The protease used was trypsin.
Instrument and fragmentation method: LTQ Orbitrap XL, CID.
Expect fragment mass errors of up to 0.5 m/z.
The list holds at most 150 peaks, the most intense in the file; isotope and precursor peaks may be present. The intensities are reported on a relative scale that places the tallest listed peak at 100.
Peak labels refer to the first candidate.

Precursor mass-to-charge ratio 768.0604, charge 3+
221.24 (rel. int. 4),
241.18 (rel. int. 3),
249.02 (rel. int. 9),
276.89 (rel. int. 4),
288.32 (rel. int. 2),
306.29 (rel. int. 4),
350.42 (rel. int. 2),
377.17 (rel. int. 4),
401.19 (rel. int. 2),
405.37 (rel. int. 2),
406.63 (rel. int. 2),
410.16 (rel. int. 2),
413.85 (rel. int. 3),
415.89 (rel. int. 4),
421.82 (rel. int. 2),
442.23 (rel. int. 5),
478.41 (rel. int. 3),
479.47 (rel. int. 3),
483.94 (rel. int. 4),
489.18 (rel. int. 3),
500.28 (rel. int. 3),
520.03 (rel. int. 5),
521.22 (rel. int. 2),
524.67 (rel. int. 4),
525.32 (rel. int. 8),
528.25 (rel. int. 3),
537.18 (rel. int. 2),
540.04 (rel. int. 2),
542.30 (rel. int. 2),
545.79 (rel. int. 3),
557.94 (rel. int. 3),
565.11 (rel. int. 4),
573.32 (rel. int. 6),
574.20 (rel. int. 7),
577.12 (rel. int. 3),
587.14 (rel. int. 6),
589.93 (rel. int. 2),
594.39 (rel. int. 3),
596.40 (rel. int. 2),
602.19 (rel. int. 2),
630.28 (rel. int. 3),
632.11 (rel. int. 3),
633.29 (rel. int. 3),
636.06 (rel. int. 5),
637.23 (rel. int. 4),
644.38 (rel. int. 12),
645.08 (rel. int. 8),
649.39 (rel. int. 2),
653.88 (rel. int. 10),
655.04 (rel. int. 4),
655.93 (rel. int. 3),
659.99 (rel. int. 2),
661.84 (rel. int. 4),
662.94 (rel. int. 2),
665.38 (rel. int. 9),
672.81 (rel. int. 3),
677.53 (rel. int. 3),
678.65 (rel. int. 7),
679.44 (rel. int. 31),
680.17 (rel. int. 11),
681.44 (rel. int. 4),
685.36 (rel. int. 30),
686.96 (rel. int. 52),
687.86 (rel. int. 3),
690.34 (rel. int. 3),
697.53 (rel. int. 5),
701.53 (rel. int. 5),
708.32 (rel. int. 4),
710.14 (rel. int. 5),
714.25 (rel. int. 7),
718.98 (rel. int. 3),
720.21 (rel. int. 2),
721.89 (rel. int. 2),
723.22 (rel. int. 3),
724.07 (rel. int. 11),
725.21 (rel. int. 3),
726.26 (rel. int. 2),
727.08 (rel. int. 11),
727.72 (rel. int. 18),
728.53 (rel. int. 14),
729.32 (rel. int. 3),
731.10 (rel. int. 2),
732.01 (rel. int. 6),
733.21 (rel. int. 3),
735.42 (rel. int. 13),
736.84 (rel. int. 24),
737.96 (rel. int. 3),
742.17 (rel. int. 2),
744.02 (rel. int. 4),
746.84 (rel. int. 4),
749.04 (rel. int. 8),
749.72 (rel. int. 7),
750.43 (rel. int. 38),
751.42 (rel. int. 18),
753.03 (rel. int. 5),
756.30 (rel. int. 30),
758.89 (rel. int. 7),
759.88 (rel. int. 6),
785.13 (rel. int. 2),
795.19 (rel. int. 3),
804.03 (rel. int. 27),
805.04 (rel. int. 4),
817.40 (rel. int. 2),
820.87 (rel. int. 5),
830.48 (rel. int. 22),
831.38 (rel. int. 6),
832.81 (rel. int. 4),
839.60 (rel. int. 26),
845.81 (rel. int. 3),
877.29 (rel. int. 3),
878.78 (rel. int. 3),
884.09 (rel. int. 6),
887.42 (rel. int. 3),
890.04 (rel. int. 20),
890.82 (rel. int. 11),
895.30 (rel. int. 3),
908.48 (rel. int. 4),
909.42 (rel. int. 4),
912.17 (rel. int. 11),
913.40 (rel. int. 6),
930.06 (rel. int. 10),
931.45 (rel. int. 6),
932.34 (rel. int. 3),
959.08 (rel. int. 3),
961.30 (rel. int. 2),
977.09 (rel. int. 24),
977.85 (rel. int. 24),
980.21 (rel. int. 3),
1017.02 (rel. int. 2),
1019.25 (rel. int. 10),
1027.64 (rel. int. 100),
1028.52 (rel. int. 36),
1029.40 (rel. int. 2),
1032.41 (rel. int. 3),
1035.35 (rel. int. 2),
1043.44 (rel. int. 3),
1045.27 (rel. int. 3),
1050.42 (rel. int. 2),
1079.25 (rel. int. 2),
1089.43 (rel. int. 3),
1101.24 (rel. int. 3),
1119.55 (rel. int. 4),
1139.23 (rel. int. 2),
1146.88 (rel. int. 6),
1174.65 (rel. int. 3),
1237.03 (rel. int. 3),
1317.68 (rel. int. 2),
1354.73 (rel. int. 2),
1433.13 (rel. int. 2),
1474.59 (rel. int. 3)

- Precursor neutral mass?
  2301.159 Da, from (m/z − 1.00728) × 3.

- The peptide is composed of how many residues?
  Number of residues: 21.

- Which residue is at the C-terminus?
  Lysine [K].

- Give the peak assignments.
  830.48 = y8 | 931.45 = y9 | 686.96 = y13²⁺ | 804.03 = y15²⁺ | 839.60 = y16²⁺ | 890.04 = y17²⁺ | 977.09 = y18²⁺ | 1027.64 = y19²⁺ | 685.36 = y19³⁺ | 249.02 = b2 | 736.84 = b13²⁺ | 727.72 = b13-H2O²⁺ | 831.38 = y8 13C | 932.34 = y9 13C

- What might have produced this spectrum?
  #1 TFTC(pam)TAAYPESKTPLTATLSK	90%

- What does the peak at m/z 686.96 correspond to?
  m/z 686.96: y13²⁺, the last 13 residues (PESKTPLTATLSK), charge 2+.

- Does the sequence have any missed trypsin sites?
  Missed cleavage count: 1; located after K12.

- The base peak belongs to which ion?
  m/z: 1027.64 | Ion: y19²⁺ | Description: the last 19 residues (TCTAAYPESKTPLTATLSK), charge 2+

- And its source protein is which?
  Immunoglobulin heavy constant alpha 1 (IGHA1, P01876), residues 201 to 221.